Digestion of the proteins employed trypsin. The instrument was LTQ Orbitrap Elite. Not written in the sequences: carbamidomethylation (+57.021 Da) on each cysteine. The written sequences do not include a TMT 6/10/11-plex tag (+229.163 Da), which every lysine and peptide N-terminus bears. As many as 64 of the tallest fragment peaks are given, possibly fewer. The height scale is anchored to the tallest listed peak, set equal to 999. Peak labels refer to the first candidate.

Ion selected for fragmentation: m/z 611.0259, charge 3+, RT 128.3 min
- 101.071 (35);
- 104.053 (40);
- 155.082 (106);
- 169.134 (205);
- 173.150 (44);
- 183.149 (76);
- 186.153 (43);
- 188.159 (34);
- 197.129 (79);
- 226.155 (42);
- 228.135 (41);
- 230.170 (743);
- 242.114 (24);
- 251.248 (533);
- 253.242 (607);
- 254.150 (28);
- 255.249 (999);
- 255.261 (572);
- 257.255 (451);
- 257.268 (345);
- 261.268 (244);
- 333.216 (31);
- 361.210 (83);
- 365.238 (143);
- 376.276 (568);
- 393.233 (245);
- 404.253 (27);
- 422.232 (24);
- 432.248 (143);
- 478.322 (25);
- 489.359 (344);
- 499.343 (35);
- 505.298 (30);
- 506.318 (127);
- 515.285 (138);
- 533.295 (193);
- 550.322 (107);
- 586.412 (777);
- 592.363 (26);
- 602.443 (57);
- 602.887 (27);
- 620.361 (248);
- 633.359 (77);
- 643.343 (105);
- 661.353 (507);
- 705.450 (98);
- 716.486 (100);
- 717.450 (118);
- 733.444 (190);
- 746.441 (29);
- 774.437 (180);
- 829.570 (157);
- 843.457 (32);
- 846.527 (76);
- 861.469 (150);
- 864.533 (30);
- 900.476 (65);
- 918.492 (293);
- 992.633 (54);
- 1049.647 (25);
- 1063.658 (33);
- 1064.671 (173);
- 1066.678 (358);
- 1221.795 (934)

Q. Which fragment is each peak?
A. y(1) +K (376.276), y(2) +I (489.359), y(3) +P (586.412), y(4) +M (717.450), b(1) +M (361.210), b(2) +A (432.248), b(3) +T (533.295), b(4) +Q (661.353), b(5) +L (774.437), b(6) +S (861.469), b(7) +G (918.492), b(3)-H2O (515.285), b(4)-H2O (643.343), b(6)-H2O (843.457), b(7)-H2O (900.476), a(1) (333.216), a(2) (404.253), a(3) (505.298), a(4) (633.359), a(5) (746.441), internal-SGP (242.114), internal-GPV (254.150), imm(Q) (101.071), imm(M) (104.053), tag ion (230.170)

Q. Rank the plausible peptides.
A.
1) MATQLSGPVMPIK - 99%

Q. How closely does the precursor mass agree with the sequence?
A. We calculate m/z 611.0244, so the error is +2.5 ppm.